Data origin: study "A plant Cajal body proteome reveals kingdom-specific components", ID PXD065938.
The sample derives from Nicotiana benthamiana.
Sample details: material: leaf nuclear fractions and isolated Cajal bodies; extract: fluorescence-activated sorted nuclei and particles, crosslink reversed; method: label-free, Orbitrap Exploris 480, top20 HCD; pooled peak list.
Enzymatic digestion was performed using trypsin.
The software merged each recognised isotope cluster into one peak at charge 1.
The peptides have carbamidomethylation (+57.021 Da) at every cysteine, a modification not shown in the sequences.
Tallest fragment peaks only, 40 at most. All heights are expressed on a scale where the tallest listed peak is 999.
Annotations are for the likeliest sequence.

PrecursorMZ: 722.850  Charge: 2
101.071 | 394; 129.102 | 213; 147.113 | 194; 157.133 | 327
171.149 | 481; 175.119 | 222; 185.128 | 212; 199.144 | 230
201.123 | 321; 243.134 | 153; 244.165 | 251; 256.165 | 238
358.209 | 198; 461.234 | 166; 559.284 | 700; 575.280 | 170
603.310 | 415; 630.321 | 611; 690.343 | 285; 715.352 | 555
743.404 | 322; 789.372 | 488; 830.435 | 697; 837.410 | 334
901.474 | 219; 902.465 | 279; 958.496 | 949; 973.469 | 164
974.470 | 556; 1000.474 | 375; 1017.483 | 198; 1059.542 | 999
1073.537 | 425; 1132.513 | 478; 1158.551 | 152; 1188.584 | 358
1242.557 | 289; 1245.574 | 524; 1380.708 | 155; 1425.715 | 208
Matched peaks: [(101.071, "imm Q"), (129.102, "y1-18"), (147.113, "y1"), (157.133, "a2"), (185.128, "b2"), (201.123, "y2-17"), (461.234, "y5"), (575.280, "y6"), (789.372, "y8"), (902.465, "y9"), (1017.483, "y10"), (1132.513, "y11"), (1242.557, "y12-18")]
Leading candidate: ALQDDIDVNGDAAK
Assignment confidence: 99%
Elemental formula: C59H97N17O25 | Matched intensity: 26% | Residues the ladder does not order: A1-L2, D7-V8, G10-A13